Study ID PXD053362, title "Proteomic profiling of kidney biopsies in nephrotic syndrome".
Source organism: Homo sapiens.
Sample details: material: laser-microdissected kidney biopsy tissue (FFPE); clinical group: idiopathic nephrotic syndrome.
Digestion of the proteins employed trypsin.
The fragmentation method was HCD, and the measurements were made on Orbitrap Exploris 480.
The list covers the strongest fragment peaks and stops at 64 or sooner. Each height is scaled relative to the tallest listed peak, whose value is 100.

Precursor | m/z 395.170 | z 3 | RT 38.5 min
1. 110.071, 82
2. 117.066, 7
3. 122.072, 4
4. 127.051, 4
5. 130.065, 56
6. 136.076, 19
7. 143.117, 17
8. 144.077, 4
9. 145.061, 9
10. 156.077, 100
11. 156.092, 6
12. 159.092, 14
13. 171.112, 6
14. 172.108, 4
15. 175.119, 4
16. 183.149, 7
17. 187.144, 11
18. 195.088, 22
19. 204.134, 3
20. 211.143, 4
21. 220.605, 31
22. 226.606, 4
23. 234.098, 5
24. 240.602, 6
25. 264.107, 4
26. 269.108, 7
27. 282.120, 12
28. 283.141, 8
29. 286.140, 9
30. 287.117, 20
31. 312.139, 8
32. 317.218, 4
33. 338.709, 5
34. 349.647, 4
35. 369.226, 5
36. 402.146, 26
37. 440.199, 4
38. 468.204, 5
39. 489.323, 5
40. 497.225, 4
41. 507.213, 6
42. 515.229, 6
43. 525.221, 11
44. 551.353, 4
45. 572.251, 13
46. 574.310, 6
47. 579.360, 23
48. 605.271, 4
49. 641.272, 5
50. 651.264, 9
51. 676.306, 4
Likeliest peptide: HGSWGSGLDMH
ID confidence: almost certain
Modifications: none
Elemental formula: C50H70N16O16S
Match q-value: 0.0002
Cleavage: one end was not made by the enzyme
Residues the ladder does not order: H1-G2
Assignments:
- 110.071: imm. H
- 117.066: internal GS-CO
- 127.051: internal GS-H2O
- 143.117: internal GL-CO
- 145.061: internal GS
- 156.077: y1
- 159.092: imm. W
- 171.112: internal GL
- 195.088: b2
- 264.107: b3-H2O
- 269.108: y2-H2O
- 282.120: b3
- 286.140: internal GLD
- 287.117: y2
- 349.647: y7-H2O++
- 402.146: y3
- 468.204: b4
- 497.225: a5
- 507.213: b5-H2O
- 515.229: y4
- 525.221: b5
- 572.251: y5
- 641.272: y6-H2O
- 651.264: b7-H2O